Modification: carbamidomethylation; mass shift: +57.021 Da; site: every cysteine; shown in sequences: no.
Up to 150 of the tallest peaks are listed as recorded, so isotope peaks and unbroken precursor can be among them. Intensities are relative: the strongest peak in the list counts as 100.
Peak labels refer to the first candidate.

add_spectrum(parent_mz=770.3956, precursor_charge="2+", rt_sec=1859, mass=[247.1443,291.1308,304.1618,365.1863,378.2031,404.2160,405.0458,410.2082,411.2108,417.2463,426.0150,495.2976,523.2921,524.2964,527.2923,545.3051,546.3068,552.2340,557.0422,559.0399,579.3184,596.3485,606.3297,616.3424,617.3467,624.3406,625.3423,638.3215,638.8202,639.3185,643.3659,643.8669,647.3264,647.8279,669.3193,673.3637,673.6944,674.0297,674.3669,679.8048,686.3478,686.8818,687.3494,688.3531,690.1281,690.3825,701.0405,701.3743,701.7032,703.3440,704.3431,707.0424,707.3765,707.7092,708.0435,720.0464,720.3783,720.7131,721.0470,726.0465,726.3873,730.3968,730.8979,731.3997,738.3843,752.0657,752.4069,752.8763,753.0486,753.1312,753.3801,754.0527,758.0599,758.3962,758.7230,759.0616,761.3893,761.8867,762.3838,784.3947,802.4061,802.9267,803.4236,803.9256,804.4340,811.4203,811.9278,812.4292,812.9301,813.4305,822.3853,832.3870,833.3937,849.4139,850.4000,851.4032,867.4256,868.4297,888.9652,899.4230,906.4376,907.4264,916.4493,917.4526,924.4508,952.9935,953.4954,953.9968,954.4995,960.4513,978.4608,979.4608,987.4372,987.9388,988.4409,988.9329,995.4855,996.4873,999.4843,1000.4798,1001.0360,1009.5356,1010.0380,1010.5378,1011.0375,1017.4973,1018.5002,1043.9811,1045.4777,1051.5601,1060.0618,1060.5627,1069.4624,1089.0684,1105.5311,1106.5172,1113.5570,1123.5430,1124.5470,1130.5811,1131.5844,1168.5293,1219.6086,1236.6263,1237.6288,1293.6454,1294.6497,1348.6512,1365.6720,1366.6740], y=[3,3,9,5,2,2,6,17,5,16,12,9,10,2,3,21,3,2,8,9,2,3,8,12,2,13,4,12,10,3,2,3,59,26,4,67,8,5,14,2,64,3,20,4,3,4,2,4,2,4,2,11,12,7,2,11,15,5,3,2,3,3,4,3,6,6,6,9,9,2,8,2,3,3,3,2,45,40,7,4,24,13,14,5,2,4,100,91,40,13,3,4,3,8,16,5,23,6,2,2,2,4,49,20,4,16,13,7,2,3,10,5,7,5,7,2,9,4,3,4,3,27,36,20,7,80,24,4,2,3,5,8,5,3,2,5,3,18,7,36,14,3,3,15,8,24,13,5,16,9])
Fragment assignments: 247.1443 b2; 304.1618 y2; 378.2031 int. YLT; 410.2082 b3; 411.2108 b3 isotope; 417.2463 y3; 495.2976 a4; 523.2921 b4; 524.2964 b4 isotope; 527.2923 y4-H2O; 545.3051 y4; 546.3068 y4 isotope; 596.3485 a5; 606.3297 b5-H2O; 616.3424 y5; 617.3467 y5 isotope; 624.3406 b5; 625.3423 b5 isotope; 638.3215 y11-H2O++; 638.8202 y11-H2O++ isotope; 639.3185 y11-H2O++ 2nd isotope; 647.3264 y11++; 647.8279 y11++ isotope; 673.3637 y6; 674.3669 y6 isotope; 720.3783 b6-H2O; 738.3843 b6; 761.3893 precursor-H2O++; 761.8867 precursor-H2O++ isotope; 762.3838 precursor-H2O++ 2nd isotope; 784.3947 y7-H2O; 802.4061 y7; 849.4139 b7-H2O; 850.4000 b7-NH3; 851.4032 b7-NH3 isotope; 867.4256 b7; 868.4297 b7 isotope; 899.4230 y8-NH3; 906.4376 b8-H2O; 907.4264 b8-NH3; 916.4493 y8; 917.4526 y8 isotope; 924.4508 b8; 978.4608 b9-NH3; 979.4608 b9-NH3 isotope; 995.4855 b9; 996.4873 b9 isotope; 999.4843 y9-H2O; 1000.4798 y9-NH3; 1017.4973 y9; 1018.5002 y9 isotope; 1105.5311 b10-H2O; 1106.5172 b10-NH3; 1113.5570 y10-NH3; 1123.5430 b10; 1124.5470 b10 isotope; 1130.5811 y10; 1131.5844 y10 isotope; 1219.6086 b11-NH3; 1236.6263 b11; 1237.6288 b11 isotope; 1293.6454 y11; 1294.6497 y11 isotope; 1348.6512 b12-NH3; 1365.6720 b12; 1366.6740 b12 isotope
Candidate: FVYLTNEGAQLER (confident)
Modifications: none
Formula: C69H106N18O22
Explained intensity: 54%
Bond coverage: 11 of 12
Protein: Serine--tRNA ligase (serS, P61083)
Residues: 163-175

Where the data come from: The sample under study is from Staphylococcus aureus. The sample: strain: USA300 JE2; material: cells; medium: tryptic soy agar with 100 mM MgCl2; time: 24 h growth; extract: streptavidin enrichment of probe-labelled proteins. Proteolysis was carried out with trypsin. MS instrument: LTQ Orbitrap | fragmentation: CID.